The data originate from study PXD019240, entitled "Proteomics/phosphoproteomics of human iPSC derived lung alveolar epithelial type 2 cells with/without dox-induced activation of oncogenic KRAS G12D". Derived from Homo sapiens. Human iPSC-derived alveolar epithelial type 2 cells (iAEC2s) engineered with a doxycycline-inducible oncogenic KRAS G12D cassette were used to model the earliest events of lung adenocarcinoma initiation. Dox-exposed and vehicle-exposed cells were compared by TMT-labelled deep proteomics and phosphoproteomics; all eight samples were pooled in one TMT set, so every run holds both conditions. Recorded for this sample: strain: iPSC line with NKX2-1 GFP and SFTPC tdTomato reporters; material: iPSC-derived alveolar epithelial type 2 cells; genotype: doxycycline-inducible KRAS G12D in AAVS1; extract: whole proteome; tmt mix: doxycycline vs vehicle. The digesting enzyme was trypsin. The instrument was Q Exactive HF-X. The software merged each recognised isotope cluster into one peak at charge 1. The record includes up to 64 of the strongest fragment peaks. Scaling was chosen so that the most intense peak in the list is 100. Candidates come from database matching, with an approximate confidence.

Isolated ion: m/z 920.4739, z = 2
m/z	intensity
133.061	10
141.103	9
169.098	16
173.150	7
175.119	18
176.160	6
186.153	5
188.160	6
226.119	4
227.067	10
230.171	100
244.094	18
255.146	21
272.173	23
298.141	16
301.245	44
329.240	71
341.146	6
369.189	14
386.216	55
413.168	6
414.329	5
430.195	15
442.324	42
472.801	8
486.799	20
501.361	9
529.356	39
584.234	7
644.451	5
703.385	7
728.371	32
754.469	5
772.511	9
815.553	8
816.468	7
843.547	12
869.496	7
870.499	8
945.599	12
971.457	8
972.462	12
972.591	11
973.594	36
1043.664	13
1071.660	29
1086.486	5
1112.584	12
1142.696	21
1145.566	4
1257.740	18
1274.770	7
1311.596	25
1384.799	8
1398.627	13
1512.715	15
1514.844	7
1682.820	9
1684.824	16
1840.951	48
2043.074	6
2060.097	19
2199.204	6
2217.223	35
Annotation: 175.12 -> y1, 272.17 -> y2, 386.22 -> y3, 728.37 -> y6, 971.46 -> y8, 1086.49 -> y9, 1311.60 -> y11, 1398.63 -> y12, 329.24 -> b1, 442.32 -> b2, 529.36 -> b3, 754.47 -> b5, 869.50 -> b6, 1112.58 -> b8, 255.15 -> y2-NH3, 369.19 -> y3-NH3, 301.25 -> a1, 414.33 -> a2, 501.36 -> a3, 226.12 -> PQ internal, 244.09 -> QD internal, 341.15 -> PQD internal, 584.23 -> PQDQD internal, 230.17 -> tag ion
Assignment: [+229.1629]-VLSPQDQDVQDNPR
Chance of being right: 0.99
Other possibilities: none found
Modified residues: a TMT 6/10/11-plex tag on the N-terminus
Calculated monoisotopic mass: 1838.9325 Da
Precursor error: +0.4 ppm
Matched intensity: 53%
Cleavages seen: 9 of 13
From protein: 12S rRNA N(4)-cytidine methyltransferase METTL15 (METTL15, A6NJ78)
Taxon: Homo sapiens
Measured neutral mass: 1838.933 Da